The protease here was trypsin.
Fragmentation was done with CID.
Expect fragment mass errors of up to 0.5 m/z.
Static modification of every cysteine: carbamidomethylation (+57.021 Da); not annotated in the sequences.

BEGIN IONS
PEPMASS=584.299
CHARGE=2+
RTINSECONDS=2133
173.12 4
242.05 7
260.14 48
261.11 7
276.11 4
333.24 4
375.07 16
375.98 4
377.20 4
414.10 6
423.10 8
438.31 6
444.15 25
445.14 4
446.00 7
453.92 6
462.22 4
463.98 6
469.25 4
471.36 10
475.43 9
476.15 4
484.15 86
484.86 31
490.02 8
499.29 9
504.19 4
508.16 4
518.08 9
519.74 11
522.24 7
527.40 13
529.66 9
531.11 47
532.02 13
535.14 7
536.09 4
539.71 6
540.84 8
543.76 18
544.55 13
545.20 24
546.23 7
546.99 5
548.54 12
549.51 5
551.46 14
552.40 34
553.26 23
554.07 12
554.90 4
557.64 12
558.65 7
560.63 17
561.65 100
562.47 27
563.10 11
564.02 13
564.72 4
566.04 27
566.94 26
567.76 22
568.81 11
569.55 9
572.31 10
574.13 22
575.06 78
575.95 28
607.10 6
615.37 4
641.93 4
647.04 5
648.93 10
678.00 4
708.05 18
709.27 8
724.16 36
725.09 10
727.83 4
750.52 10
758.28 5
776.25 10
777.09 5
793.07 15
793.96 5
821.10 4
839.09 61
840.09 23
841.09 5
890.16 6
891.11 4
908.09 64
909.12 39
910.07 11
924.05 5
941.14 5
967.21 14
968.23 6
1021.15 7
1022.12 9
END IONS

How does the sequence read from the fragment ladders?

The precursor at m/z 584.299, charge 2+, has a neutral mass of 1166.583 Da.

y series (read from the C-terminus; start 19.018, water plus a proton):
y2 260.14: +241.12 = a gap that may be K/Q + L/I (this step gives no order)
y3 375.07: +114.93 = D
y4 490.02: +114.95 = D
y6 724.16: +234.14 = a gap that may be A + Y, or F + S, or H + P, or M(+15.99) + S (this step gives no order)
y7 839.09: +114.93 = D
y8 967.21: +128.12 = K/Q
The whole peptide (MH+) lies 200.38 above the last y ion, matching a gap that may be A + E, or L/I + S, or T + V (this step gives no order)

b series from the N-terminal end, starting value H+ (1.007):
b? 444.15: +443.14 = a stretch of undetermined residues
b? 607.10: +162.95 = Y
b? 793.07: +185.97 = a gap that may be W, or A + D, or E + G, or S + V (this step gives no order)
b? 908.09: +115.02 = D
MH+ less water exceeds the last b ion by 241.49, corresponding to a gap that may be K/Q + L/I (this step gives no order)

Across the two ladders, b 607.10 to the complement of y 490.02: 71.48 = A

What the steps support is [200.38](K/Q)DYADD[241.12]; they leave the rest open.

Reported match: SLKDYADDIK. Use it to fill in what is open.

SL weighs 200.116, for the gap of 200.38.
IK weighs 241.179, for the gap of 241.12.
The peptide's calculated mass is 1166.582 Da.

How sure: near certain
What each peak is:
a2	173.12
y2-H2O	242.05
y2	260.14
y3	375.07
y3 13C	375.98
b4	444.15
b4 13C	445.14
y8(2+)	484.15
y4	490.02
precursor-H2O(2+)	575.06
b5	607.10
y6	724.16
y6 13C	725.09
b7-NH3	776.25
b7-NH3 13C	777.09
b7	793.07
b7 13C	793.96
y7	839.09
y7 13C	840.09
b8-H2O	890.16
b8	908.09
b8 13C	909.12
y8	967.21
y8 13C	968.23